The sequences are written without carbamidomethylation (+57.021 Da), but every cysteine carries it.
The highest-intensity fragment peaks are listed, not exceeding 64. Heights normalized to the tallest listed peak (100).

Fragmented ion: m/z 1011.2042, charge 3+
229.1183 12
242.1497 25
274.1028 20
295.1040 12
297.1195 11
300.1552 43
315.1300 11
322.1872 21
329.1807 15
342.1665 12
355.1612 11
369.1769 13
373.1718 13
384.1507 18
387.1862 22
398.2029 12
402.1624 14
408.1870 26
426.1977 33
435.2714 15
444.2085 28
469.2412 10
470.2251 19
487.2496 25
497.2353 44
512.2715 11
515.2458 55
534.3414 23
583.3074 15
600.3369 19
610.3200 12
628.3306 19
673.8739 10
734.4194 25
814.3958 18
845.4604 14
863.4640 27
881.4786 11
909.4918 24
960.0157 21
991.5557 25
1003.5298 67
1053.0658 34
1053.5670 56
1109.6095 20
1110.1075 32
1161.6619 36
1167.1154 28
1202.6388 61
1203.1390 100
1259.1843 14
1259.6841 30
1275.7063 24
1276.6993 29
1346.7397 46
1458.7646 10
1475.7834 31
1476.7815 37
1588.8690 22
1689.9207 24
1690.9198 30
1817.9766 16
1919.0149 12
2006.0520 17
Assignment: AGLSDAIADLVSTGATLEANGLKEAEVIFR - 0.99
Modifications: none
Molecular formula: C132H219N35O46
Calculated monoisotopic mass: 3030.5873 Da
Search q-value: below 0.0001
Protein match: ATP phosphoribosyltransferase (hisG, B6EJ87)
Protein positions: 160-189
Measured neutral mass: 3030.591 Da
Residues whose order the peaks leave open: A1-L3, G14-A15, G21-L22, A25-E26, F29-R30
Peak annotations: 229.12 int. DL; 242.15 b3; 274.10 int. SDA; 297.12 int. EAN-H2O; 300.16 int. DAI; 315.13 int. EAN; 322.19 y2; 329.18 b4; 373.17 int. GLSD; 387.19 int. LSDA; 426.20 b5-H2O; 435.27 y3; 444.21 b5; 487.25 a6; 497.24 b6-H2O; 515.25 b6; 534.34 y4; 600.34 a7; 610.32 b7-H2O; 628.33 b7; 673.87 y12 2+; 734.42 y6; 814.40 b9; 845.46 y15 2+; 863.46 y7; 909.49 y17 2+; 960.02 y18 2+; 991.56 y8; 1003.53 y19 2+; 1053.07 y20 2+; 1053.57 y20 2+ 13C; 1109.61 y21 2+; 1110.11 y21 2+ 13C; 1161.66 y10; 1167.12 y22 2+; 1202.64 y23 2+; 1203.14 y23 2+ 13C; 1259.18 y24 2+; 1259.68 y24 2+ 13C; 1275.71 y11; 1276.70 y11 13C; 1346.74 y12; 1458.76 y13-NH3; 1475.78 y13; 1476.78 y13 13C; 1588.87 y14; 1689.92 y15; 1690.92 y15 13C; 1817.98 y17; 1919.01 y18; 2006.05 y19

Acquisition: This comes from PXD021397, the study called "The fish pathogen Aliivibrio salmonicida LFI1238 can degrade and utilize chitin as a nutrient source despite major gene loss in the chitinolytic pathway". Species of origin: Aliivibrio salmonicida LFI1238. Sample details: strain: LFI1238; medium: minimal medium with 1% beta-chitin as sole carbon source; time: mid-exponential phase. Enzymatic digestion was performed using trypsin. Instrument: Q Exactive (fragmentation by HCD).